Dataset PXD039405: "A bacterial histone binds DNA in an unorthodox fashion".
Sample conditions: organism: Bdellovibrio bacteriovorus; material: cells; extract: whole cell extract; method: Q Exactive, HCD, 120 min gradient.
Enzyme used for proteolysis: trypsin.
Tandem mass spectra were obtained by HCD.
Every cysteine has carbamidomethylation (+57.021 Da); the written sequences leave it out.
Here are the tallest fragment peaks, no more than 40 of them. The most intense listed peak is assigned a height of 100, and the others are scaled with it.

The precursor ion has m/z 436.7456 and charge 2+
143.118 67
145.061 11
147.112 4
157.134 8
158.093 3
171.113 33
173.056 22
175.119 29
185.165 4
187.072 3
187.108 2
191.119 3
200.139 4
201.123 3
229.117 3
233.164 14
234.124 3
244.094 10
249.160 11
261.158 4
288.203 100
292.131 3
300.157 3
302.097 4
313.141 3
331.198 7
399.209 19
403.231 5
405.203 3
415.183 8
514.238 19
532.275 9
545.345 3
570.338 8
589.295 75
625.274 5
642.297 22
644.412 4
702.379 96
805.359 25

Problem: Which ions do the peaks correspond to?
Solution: 175.119 (y1 +R); 288.203 (y2 +I); 403.231 (y3 +D); 532.275 (y4 +E); 589.295 (y5 +G); 702.379 (y6 +L); 171.113 (b2 +AV); 158.093 (y1-NH3); 143.118 (a2); 187.072 (internal-GE); 201.123 (internal-DI-CO); 229.117 (internal-DI); 300.157 (internal-LGE); 302.097 (internal-GED); 415.183 (internal-LGED)

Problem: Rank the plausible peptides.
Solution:
* AVLGEDIR [secure, 99%]

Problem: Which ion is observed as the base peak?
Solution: Ion: y2. m/z: 288.203. Corresponds to the last 2 residues (IR), charge 1+.

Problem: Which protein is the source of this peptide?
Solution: Uncharacterized protein (B9G79_01140, A0A1Z3N470, Bdellovibrio bacteriovorus), residues 150 to 157.